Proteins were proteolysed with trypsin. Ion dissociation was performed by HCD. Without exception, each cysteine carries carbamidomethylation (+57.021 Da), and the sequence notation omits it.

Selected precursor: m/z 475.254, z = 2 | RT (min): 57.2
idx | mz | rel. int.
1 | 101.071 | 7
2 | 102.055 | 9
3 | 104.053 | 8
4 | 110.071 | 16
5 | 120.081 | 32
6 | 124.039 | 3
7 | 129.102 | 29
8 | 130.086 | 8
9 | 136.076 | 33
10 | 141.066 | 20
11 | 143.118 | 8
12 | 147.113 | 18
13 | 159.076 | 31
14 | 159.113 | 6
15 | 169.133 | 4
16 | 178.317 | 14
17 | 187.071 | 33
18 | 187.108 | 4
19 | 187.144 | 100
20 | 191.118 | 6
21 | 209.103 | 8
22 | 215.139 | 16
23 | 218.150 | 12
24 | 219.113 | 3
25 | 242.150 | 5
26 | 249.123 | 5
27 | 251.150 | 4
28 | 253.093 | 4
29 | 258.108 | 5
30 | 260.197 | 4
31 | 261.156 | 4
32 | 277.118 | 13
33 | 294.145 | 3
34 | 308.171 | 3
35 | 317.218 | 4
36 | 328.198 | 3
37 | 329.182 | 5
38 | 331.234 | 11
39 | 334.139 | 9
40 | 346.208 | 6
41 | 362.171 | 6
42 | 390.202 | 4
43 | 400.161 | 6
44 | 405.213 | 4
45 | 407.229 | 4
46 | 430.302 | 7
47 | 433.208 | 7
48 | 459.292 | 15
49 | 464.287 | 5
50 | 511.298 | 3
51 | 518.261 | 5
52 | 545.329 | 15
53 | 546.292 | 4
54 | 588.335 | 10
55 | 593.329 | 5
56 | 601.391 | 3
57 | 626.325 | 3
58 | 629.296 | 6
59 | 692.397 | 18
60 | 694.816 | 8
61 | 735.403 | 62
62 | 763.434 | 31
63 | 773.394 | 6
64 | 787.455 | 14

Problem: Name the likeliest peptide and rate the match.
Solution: GEAFDVLAK
Posterior probability: 99%
Other candidates: none close

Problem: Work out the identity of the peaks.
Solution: 102.055 is Imm-E, 120.081 is Imm-F, 129.102 is y1-H2O, 130.086 is y1-NH3, 147.113 is y1, 159.076 is a2, 187.071 is b2, 218.150 is y2, 258.108 is b3, 331.234 is y3, 334.139 is internal AFD, 362.171 is internal FDV, 430.302 is y4, 433.208 is internal AFDV, 545.329 is y5, 692.397 is y6, 763.434 is y7
Likely co-fragmented peptide: TIFELQAK (2+, m/z 475.27): 215.139 is b2, 346.208 is y3, 459.292 is y4, 588.335 is y5, 735.403 is y6